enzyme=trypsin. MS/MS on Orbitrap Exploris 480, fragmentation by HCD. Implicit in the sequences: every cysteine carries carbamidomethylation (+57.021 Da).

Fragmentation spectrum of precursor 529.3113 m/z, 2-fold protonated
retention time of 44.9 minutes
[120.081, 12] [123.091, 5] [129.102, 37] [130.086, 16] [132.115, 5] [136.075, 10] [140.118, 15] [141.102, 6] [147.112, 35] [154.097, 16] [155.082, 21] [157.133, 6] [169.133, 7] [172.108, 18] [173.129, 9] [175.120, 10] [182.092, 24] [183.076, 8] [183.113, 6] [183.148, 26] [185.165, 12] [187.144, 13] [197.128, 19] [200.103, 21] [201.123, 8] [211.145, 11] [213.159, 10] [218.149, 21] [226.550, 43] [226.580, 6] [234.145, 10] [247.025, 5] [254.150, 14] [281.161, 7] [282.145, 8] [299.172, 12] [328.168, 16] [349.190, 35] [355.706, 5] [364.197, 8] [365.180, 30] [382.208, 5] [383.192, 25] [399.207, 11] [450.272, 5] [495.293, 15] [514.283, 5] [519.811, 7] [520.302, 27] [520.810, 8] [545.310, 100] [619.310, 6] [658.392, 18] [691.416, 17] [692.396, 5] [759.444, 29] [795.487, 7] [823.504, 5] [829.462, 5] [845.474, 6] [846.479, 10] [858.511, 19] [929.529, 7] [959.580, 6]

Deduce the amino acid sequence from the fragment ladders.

Since the precursor at m/z 529.3113 has charge 2+, its neutral mass is 1056.608 Da.

y ions in order from the C-terminus, measured from water plus a proton (19.018):
y1 147.112: +128.094 = K
y2 218.149: +71.037 = A
y3 349.190: +131.041 = M
y5 545.310: +196.120 = maybe P + V; order not shown
y6 658.392: +113.082 = L/I
y7 759.444: +101.052 = T
y8 858.511: +99.067 = V
Final y -> MH+: 199.10 = maybe A + Q; order not shown

From a start of one proton (1.007), the b ions read from the N-terminal end:
b2 200.103: +199.096 = maybe A + Q; order not shown
b3 299.172: +99.069 = V

Partial sequence: [199.096]VTL[196.120]MAK. Each L may be isoleucine.

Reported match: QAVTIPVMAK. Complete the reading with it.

199.096 Da is QA, whose residues add up to 199.096.
196.120 Da is PV, whose residues add up to 196.121.
Its calculated mass is 1056.600 Da, and the precursor gives 1056.608.

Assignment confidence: 90%
Peak assignments: y1+ at 147.112, y2+ at 218.149, y3+ at 349.190, y5+ at 545.310, y6+ at 658.392, y7+ at 759.444, y8+ at 858.511, b2+ at 200.103, b3+ at 299.172, y1-H2O+ at 129.102, y1-NH3+ at 130.086, y2-NH3+ at 201.123, b2-H2O+ at 182.092, b2-NH3+ at 183.076, b3-H2O+ at 281.161, b3-NH3+ at 282.145, b4-H2O+ at 382.208, b4-NH3+ at 383.192, b5-H2O+ at 495.293, b7-H2O+ at 691.416, b7-NH3+ at 692.396, a2+ at 172.108, precursor-H2O++ at 520.302, PV-CO internal at 169.133, IP-CO internal at 183.148, PV internal at 197.128, IP internal at 211.145, PVM internal at 328.168, PVMA internal at 399.207